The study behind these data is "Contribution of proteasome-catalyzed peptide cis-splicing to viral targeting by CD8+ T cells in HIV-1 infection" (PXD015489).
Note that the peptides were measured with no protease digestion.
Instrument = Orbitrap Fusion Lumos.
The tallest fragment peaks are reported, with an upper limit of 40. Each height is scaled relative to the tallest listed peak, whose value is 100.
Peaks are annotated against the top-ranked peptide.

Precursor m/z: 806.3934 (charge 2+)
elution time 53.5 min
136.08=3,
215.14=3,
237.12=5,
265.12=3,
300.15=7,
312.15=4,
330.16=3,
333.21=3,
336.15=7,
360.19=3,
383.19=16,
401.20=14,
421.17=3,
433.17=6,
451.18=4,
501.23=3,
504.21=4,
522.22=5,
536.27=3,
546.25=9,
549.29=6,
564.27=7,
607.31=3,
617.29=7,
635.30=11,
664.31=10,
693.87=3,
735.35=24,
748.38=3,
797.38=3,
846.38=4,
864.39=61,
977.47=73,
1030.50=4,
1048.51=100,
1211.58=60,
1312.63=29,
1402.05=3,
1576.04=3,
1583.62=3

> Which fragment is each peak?
136.08 (imm Y), 215.14 (internal IT), 237.12 (internal TY-CO), 265.12 (internal TY), 300.15 (b3), 312.15 (internal DIT-H2O), 330.16 (internal DIT), 333.21 (y3), 336.15 (internal TYA), 383.19 (b4-H2O), 401.20 (b4), 536.27 (a5), 546.25 (b5-H2O), 549.29 (y5), 564.27 (b5), 607.31 (a6), 617.29 (b6-H2O), 635.30 (b6), 664.31 (y6), 735.35 (y7), 748.38 (b7), 797.38 (parent-H2O^2), 846.38 (y8-H2O), 864.39 (y8), 977.47 (y9), 1030.50 (y10-H2O), 1048.51 (y10), 1211.58 (y11), 1312.63 (y12)

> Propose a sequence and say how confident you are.
#1 ADITYAIEADSESVK	very high, 99%

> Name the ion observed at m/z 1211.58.
m/z 1211.58 is y11: the last 11 residues (YAIEADSESVK), charge 1+.